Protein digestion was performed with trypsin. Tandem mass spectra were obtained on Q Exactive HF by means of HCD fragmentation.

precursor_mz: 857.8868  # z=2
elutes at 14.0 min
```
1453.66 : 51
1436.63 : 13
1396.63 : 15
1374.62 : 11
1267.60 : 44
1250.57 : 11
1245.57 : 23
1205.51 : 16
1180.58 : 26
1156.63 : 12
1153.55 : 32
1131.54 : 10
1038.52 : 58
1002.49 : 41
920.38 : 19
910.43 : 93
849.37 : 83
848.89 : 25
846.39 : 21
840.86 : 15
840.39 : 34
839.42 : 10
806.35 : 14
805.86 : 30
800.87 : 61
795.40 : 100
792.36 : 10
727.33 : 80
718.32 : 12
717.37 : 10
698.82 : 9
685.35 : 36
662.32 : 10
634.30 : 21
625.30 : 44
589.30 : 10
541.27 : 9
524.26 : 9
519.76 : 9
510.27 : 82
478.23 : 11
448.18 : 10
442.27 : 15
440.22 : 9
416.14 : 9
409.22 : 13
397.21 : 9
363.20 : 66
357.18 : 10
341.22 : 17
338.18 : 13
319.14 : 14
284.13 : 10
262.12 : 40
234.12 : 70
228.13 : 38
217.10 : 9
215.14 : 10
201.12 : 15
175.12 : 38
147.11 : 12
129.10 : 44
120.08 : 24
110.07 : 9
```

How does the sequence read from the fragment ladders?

The precursor appears at m/z 857.8868 with charge 2+; its neutral mass is 1713.759 Da.

y series, C-terminal end first, starting from the mass of water plus a proton (19.018):
y1 175.12: +156.10 = R
y2 338.18: +163.06 = Y
y3 409.22: +71.04 = A
y4 510.27: +101.05 = T
y5 625.30: +115.03 = D
y7 795.40: +170.10 = a gap that may be A + V, or G + L/I (this step gives no order)
y8 910.43: +115.03 = D
y9 1038.52: +128.09 = K
y10 1153.55: +115.03 = D
y11 1267.60: +114.05 = N
y12 1396.63: +129.03 = E
y13 1453.66: +57.03 = G
Final y -> MH+: 261.11 = a gap that may be F + N (this step gives no order)

Here is the b series, read from the N-terminus and starting from a proton (1.007):
b2 262.12: +261.11 = a gap that may be F + N (this step gives no order)
b3 319.14: +57.02 = G
b4 448.18: +129.04 = E
b? 920.38: +472.20 = an open gap
b? 1205.51: +285.13 = a gap that may be E + R, or V + W (this step gives no order)

Sequence with mass gaps: {261.11}GENDKD{170.10}DTAYR.

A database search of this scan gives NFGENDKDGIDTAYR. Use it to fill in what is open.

261.11: NF, 261.111 by calculation
170.10: GI, 170.106 by calculation
Whole peptide: calculated 1713.759 Da, measured 1713.759.

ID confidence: very strong, 99%
Marked peaks: 120.08 (immonium F) | 175.12 (y1) | 234.12 (a2) | 262.12 (b2) | 319.14 (b3) | 338.18 (y2) | 409.22 (y3) | 416.14 (internal GEND) | 448.18 (b4) | 510.27 (y4) | 519.76 (y9²⁺) | 625.30 (y5) | 634.30 (y11²⁺) | 698.82 (y12²⁺) | 718.32 (y13-H2O²⁺) | 727.33 (y13²⁺) | 792.36 (y14-NH3²⁺) | 795.40 (y7) | 800.87 (y14²⁺) | 848.89 (prec-H2O²⁺) | 849.37 (prec-NH3²⁺) | 910.43 (y8) | 920.38 (b8) | 1038.52 (y9) | 1153.55 (y10) | 1205.51 (b11) | 1250.57 (y11-NH3) | 1267.60 (y11) | 1396.63 (y12) | 1436.63 (y13-NH3) | 1453.66 (y13)